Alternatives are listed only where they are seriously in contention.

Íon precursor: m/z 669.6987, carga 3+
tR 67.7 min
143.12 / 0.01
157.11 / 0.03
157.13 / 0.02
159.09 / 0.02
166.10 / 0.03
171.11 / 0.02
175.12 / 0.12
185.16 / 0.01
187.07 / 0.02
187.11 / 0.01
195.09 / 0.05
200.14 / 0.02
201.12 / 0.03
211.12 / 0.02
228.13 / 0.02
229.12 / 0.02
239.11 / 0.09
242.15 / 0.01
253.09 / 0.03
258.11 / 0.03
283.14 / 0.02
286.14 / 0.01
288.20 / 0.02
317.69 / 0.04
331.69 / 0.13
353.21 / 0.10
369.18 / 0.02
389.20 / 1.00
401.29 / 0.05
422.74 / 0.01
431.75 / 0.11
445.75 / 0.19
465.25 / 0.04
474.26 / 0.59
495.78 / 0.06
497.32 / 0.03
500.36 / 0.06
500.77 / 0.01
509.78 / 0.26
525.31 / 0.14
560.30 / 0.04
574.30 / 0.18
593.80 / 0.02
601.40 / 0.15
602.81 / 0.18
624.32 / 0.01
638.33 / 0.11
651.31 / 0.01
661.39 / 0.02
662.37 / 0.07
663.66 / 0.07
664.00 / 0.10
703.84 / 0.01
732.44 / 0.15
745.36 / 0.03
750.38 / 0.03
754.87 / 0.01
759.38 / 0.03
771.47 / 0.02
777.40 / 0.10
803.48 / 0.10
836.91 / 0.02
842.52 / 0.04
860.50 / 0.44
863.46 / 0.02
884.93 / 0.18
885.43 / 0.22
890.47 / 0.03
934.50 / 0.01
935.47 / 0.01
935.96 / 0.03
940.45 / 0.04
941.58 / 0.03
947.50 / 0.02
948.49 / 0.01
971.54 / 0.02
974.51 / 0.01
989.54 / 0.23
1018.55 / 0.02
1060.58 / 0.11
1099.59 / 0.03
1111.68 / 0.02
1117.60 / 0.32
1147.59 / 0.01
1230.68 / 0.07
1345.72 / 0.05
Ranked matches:
1) RPVTAHDLGAEGAMTVLLR | 0.99
Modifications: none; Intensity explained: 76%; Precursor neutral mass: 2006.074 Da
Identified fragments:
143.12 internal LG-CO
157.11 y1-H2O
171.11 internal LG
175.12 y1
187.07 internal EG
201.12 internal VT
229.12 internal DL
242.15 internal LGA
253.09 internal HD
258.11 internal GAE
286.14 internal DLG
288.20 y2
331.69 b6 2+
389.20 b7 2+
401.29 y3
445.75 b8 2+
465.25 b9-H2O 2+
474.26 b9 2+
497.32 a5
500.36 y4
500.77 b10-H2O 2+
509.78 b10 2+
525.31 b5
574.30 b11 2+
593.80 b12-H2O 2+
601.40 y5
602.81 b12 2+
638.33 b13 2+
662.37 b6
703.84 b14 2+
732.44 y6
745.36 b15-H2O 2+
777.40 b7
803.48 y7
860.50 y8
947.50 b9
971.54 y9-H2O
989.54 y9
1018.55 b10
1060.58 y10
1099.59 y11-H2O
1117.60 y11
1147.59 b11
1230.68 y12
1345.72 y13

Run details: The sample was obtained from Paracoccus denitrificans SD1. Recorded for this sample: material: cells. Digestion was done with trypsin. Tandem mass spectra were obtained on Orbitrap Exploris 480 by means of HCD fragmentation.